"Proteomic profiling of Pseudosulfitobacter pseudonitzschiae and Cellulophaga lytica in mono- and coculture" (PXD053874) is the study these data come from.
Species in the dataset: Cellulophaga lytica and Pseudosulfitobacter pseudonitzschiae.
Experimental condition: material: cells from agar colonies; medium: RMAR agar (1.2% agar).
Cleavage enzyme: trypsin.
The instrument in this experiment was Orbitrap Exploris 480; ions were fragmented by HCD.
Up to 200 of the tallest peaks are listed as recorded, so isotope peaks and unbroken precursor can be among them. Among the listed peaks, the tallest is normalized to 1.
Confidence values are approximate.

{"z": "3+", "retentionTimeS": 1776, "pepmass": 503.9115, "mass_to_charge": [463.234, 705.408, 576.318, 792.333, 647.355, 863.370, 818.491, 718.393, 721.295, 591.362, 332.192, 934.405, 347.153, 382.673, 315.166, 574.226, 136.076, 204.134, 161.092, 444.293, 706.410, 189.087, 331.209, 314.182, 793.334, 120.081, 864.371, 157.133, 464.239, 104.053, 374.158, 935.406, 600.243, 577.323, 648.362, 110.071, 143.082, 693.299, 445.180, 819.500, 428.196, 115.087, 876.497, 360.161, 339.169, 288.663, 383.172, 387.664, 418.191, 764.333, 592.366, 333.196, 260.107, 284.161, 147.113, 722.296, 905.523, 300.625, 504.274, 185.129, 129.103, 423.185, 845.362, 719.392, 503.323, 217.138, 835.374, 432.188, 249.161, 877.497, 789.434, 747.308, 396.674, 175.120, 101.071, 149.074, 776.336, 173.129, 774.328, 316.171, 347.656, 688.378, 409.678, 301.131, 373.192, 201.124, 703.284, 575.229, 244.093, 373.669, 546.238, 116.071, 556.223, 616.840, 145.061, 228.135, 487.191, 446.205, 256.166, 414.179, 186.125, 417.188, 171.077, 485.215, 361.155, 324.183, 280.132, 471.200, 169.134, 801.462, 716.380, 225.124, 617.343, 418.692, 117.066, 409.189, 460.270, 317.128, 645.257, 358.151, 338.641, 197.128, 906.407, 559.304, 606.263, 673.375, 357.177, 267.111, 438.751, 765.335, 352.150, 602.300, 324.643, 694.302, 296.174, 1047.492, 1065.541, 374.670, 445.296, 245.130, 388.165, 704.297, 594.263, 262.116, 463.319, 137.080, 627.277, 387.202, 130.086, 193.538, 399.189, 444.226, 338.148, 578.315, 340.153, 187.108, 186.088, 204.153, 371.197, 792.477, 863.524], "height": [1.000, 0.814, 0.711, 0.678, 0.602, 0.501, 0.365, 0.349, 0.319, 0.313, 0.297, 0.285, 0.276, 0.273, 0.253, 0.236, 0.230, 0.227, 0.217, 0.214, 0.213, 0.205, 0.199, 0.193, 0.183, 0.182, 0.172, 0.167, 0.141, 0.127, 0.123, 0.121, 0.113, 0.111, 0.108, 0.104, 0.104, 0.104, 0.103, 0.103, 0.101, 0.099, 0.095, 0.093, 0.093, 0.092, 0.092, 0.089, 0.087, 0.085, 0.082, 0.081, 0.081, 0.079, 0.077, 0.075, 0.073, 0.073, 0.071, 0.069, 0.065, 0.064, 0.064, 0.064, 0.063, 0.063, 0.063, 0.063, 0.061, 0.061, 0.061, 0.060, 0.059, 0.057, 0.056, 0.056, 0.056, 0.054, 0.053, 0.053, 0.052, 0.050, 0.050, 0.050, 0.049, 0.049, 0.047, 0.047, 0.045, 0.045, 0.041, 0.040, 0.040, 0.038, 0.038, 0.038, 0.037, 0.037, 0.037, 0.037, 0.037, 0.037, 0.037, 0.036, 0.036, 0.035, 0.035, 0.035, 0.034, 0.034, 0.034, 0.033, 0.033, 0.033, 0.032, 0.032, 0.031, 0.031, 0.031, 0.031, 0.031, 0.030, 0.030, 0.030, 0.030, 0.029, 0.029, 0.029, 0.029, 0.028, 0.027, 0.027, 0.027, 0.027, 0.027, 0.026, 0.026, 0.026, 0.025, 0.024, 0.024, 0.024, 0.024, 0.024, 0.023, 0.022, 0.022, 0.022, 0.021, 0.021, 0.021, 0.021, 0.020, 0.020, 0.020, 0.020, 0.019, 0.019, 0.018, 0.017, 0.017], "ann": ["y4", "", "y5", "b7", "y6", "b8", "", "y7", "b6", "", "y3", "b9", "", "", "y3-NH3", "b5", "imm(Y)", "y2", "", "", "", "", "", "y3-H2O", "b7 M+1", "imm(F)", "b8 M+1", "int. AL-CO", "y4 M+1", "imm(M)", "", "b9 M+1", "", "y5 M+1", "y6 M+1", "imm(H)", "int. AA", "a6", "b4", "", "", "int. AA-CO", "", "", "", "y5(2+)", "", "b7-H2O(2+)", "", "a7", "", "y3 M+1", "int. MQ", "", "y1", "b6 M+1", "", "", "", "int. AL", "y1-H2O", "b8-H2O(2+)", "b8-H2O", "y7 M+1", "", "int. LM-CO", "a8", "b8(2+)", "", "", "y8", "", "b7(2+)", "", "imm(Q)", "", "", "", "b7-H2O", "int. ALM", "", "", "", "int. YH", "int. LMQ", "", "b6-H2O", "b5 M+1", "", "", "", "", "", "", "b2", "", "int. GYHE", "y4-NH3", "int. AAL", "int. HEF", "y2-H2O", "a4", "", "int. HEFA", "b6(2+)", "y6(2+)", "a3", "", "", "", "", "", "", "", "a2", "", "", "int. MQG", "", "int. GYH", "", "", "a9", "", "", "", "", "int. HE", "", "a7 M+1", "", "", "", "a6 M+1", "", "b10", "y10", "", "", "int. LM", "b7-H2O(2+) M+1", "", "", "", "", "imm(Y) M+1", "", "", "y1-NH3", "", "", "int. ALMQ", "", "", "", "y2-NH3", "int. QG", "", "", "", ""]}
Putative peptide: SGYHEFAAALMQGK
Confidence: secure, 99%
Mods: none; Chemical formula: C67H100N18O20S; Bonds covered: 11 of 13; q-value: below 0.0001; Protein: Spermatogenesis-associated protein 20-like TRX domain-containing protein (Celly_0107, F0RFY2); Protein's organism: Cellulophaga lytica; Residues the ladder does not order: S1-G2, Y3-H4
Further peaks fit a co-eluting peptide: TSINFIGVR/2 at m/z 503.79, with y1 175.12, b2 189.09, y3 331.21, y4 444.29, y5 591.36, y6 705.41, y7 818.49, y8 905.52